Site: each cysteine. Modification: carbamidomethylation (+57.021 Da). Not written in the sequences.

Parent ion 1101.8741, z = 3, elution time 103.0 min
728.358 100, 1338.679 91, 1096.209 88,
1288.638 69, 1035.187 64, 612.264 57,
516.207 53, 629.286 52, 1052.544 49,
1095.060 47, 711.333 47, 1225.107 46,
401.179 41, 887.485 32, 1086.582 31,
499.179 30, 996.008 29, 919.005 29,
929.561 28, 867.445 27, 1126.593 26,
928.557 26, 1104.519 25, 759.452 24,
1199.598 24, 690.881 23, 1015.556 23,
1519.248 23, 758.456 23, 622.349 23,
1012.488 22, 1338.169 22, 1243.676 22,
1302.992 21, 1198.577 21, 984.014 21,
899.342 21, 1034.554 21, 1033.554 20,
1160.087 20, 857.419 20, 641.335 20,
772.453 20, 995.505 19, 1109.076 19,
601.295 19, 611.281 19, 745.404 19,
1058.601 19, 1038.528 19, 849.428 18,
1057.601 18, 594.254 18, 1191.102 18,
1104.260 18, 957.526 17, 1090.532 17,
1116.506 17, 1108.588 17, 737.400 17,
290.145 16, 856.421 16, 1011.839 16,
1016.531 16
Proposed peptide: SNAQDLVQEMLTYLETADYTIREEMVLK [fairly confident, 90%]
Intensity explained: 35%
Cleavages seen: 8 of 27
Ion assignments: 401.179 (b(4)); 499.179 (b(5)-NH3); 516.207 (b(5)); 601.295 (a(6)); 611.281 (b(6)-H2O); 612.264 (b(6)-NH3); 629.286 (b(6)); 711.333 (b(7)-NH3); 728.358 (b(7)); 849.428 (y(14)(2+)); 856.421 (b(8)); 1096.209 (prec-NH3(3+)); 1116.506 (b(10)); 1160.087 (y(19)(2+)); 1288.638 (y(21)(2+)); 1338.169 (y(22)(2+))

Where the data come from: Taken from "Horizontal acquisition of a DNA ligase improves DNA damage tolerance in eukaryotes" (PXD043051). The sample comes from Adineta vaga. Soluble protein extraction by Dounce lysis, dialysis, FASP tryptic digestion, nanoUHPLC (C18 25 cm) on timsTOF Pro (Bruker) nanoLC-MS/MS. Recorded for this sample: material: whole animal soluble protein extract. The proteins underwent trypsin digestion. Mass spectrometer: timsTOF Pro.